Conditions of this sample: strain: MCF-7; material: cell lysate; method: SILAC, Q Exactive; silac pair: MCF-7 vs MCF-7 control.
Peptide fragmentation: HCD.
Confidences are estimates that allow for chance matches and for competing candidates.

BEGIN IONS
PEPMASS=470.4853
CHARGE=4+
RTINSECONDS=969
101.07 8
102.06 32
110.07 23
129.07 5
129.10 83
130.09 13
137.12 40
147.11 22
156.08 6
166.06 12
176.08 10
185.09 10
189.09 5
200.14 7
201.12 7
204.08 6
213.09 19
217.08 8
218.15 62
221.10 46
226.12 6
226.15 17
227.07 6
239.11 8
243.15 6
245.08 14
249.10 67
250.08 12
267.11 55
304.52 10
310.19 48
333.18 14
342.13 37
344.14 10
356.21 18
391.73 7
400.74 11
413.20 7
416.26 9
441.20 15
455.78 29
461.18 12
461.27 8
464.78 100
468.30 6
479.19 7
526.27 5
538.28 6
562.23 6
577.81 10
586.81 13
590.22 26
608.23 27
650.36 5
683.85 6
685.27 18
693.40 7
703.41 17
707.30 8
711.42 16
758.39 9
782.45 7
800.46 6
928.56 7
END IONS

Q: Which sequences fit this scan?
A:
  EHPDEVEDPKNKKDAK, very strong

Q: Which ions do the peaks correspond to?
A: 102.06 [a1]; 110.07 [immonium H]; 129.10 [y1-H2O]; 130.09 [y1-NH3]; 147.11 [y1]; 185.09 [int PD-CO]; 200.14 [y2-H2O]; 201.12 [y2-NH3]; 213.09 [int PD]; 217.08 [int DE-CO]; 218.15 [y2]; 226.15 [int PK]; 227.07 [int DE-H2O]; 239.11 [a2]; 243.15 [int KN]; 245.08 [int DE]; 249.10 [b2-H2O]; 267.11 [b2]; 310.19 [y8^3+]; 333.18 [y3]; 342.13 [int PDE]; 344.14 [int DEV]; 416.26 [y7^2+]; 441.20 [int PDEV]; 455.78 [y8-H2O^2+]; 461.18 [b4-H2O]; 461.27 [y4]; 464.78 [y8^2+]; 479.19 [b4]; 538.28 [y14^3+]; 577.81 [y10-H2O^2+]; 586.81 [y10^2+]; 590.22 [b5-H2O]; 608.23 [b5]; 685.27 [int PDEVED]; 703.41 [y6]; 707.30 [b6]; 711.42 [int PKNKKD]; 758.39 [y13^2+]; 928.56 [y8]

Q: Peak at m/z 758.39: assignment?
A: At m/z 758.39 the ion is y13^2+, which denotes the last 13 residues (DEVEDPKNKKDAK), charge 2+.

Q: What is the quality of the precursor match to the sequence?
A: Calculated m/z: 470.4853; error: +0.1 ppm.

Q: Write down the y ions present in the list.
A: y1, y2, y3, y4, y6, y7, y8, y10, y13 and y14.

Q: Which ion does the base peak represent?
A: m/z 464.78 = y8^2+; the last 8 residues (PKNKKDAK), charge 2+.